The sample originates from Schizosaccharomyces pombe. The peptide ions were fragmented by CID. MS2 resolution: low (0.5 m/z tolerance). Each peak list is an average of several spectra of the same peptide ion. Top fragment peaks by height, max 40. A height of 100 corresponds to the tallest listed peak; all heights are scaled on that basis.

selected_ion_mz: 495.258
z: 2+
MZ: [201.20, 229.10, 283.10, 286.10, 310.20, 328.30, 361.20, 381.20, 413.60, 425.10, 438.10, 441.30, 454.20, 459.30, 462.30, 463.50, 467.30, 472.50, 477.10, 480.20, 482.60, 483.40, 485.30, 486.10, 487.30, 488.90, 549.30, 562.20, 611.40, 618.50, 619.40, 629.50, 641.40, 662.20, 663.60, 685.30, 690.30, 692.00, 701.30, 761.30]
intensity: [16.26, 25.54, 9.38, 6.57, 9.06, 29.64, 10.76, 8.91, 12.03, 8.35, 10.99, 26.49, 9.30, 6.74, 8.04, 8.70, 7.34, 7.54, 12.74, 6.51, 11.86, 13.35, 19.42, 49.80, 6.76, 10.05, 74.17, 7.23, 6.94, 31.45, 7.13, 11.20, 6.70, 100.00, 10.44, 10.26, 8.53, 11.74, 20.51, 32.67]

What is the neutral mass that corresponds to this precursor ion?
The m/z less the proton mass (1.00728), all multiplied by 2, is 988.501 Da.

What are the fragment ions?
361.20 y3; 549.30 y5; 662.20 y6; 761.30 y7; 381.20 y7^2; 438.10 y8^2; 229.10 b2; 328.30 b3; 441.30 b4; 629.50 b6; 286.10 y2-H2O; 310.20 b3-H2O; 480.20 b5-H2O; 611.40 b6-H2O; 201.20 a2; 486.10 p-H2O^2

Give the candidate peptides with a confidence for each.
- DLVIGMGER - confident

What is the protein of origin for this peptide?
Aspartokinase (hom3, O60163), residues 139 to 147.

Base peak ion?
The identity of the m/z 662.20 peak is y6: the last 6 residues (IGMGER), charge 1+.

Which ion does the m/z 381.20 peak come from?
The ion y7^2 accounts for m/z 381.20: the last 7 residues (VIGMGER), charge 2+.

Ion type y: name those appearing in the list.
y3, y5, y6, y7 and y8.